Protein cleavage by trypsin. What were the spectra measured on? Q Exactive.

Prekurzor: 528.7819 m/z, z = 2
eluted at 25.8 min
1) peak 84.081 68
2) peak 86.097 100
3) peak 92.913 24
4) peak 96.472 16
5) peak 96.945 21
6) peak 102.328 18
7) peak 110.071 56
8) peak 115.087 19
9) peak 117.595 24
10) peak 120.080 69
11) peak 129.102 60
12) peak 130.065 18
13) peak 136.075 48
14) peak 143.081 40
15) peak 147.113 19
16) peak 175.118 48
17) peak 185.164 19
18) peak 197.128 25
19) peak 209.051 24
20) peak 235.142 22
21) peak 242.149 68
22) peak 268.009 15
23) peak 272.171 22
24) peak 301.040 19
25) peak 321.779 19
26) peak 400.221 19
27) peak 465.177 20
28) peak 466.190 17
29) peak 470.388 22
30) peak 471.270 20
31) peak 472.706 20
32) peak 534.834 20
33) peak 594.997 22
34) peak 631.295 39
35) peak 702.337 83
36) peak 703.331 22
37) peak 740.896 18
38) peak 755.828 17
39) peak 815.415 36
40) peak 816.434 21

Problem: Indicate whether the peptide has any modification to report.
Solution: Yes, the peptide bears carbamidomethylation on C6.

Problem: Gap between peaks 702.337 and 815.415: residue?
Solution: The distance between the peaks is 113.078, which fits the residue mass of leucine or isoleucine (L/I), 113.084.

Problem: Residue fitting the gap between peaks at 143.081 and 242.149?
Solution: gap=99.068; residue=valine (V); residue mass=99.068

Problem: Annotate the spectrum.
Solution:
- immonium L/I, 86.097
- y7, 702.337
- b3, 242.149
- y1, 175.118
- b2, 143.081
- y6, 631.295
- y8, 815.415
- y2, 272.171
- y5, 471.270
- a2, 115.087

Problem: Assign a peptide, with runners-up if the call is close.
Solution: AAVLAC(+57.02)AGAPR (confidence 0.99)

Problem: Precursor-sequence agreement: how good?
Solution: Against the calculated m/z of 528.7846, the error is -5.1 ppm.

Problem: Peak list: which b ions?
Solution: b2 and b3.

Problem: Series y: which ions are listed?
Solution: y1, y2, y5, y6, y7 and y8.

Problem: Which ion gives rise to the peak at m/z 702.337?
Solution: m/z 702.337 is assigned as y7, that is, the last 7 residues (ACAGAPR), charge 1+.